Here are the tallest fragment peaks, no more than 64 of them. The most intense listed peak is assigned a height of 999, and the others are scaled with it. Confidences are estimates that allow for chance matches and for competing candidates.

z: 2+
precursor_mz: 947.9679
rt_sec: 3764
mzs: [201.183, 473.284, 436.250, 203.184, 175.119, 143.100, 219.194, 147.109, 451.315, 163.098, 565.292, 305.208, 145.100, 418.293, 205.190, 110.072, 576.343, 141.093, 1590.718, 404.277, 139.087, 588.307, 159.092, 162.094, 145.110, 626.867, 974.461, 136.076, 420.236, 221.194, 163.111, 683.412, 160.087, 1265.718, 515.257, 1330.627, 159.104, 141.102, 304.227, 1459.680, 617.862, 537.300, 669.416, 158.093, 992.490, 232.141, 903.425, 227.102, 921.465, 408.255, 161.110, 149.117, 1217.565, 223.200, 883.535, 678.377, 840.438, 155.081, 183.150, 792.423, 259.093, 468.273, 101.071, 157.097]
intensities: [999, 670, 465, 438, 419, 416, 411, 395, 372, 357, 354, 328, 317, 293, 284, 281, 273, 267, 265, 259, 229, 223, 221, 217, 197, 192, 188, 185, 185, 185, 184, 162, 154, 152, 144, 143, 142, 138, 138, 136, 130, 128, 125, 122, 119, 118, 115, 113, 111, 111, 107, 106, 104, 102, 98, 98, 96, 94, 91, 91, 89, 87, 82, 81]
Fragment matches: 101.071 imm. Q, 158.093 y1-NH3, 159.092 imm. W, 175.119 y1, 232.141 y2, 305.208 tag ion, 408.255 a1, 436.250 b1, 473.284 y4, 537.300 a2, 565.292 b2, 588.307 y5, 678.377 b3, 792.423 b4, 903.425 y7, 921.465 b5, 974.461 y8, 992.490 b6, 1217.565 y10, 1330.627 y11, 1459.680 y12
Best candidate: (+304.21)-MELNEAWEDLQGR
Confidence in the match: 0.99
PTMs: an iTRAQ 8-plex tag on the N-terminus | Calculated mass: 1893.9198 Da | Explained intensity: 31% | Source protein: Spectrin alpha chain, erythrocytic 1 (SPTA1, P02549)

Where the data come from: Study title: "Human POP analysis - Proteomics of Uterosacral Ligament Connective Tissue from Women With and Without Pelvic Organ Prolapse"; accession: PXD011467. organism=Homo sapiens. Conditions of this sample: material: uterosacral ligament connective tissue. Digest: trypsin. Which instrument? Q Exactive.